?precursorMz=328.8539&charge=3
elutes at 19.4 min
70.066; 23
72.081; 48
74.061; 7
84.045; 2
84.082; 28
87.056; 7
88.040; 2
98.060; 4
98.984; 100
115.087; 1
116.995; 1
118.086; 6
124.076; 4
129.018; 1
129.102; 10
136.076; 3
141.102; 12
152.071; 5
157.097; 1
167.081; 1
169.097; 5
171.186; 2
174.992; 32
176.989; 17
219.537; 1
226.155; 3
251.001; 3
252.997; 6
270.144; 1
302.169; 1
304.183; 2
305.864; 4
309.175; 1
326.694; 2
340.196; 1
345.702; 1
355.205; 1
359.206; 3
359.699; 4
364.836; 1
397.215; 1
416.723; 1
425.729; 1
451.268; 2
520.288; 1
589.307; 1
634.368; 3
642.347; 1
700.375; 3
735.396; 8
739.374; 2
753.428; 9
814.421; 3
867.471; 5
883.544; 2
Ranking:
  KPKNPSTNV - 0.98
Monoisotopic mass: 983.5400 Da
Error: -0.1 ppm
Intensity explained: 36%
Bond coverage: 4 of 8
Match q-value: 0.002
Protein match: N-acetylglucosamine-1-phosphotransferase subunits alpha/beta (GNPTAB, Q3T906)
Residues: 172-180
Taxon: Homo sapiens
Precursor neutral mass: 983.540 Da
Fragment ions: 70.066 = imm P; 72.081 = imm V; 74.061 = imm T; 84.082 = imm K-NH3; 87.056 = imm N; 118.086 = y1; 226.155 = b2; 326.694 = b6 2+; 340.196 = int PKN; 425.729 = b8-NH3 2+; 451.268 = b4-NH3; 634.368 = b6-H2O; 753.428 = b7; 867.471 = b8

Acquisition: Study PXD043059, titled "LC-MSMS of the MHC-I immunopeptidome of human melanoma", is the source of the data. Sample species: Homo sapiens. Experimental condition: extract: MHC class I immunoprecipitated peptides. The peptides were not produced by a protease digestion step. Instrument: orbitrap.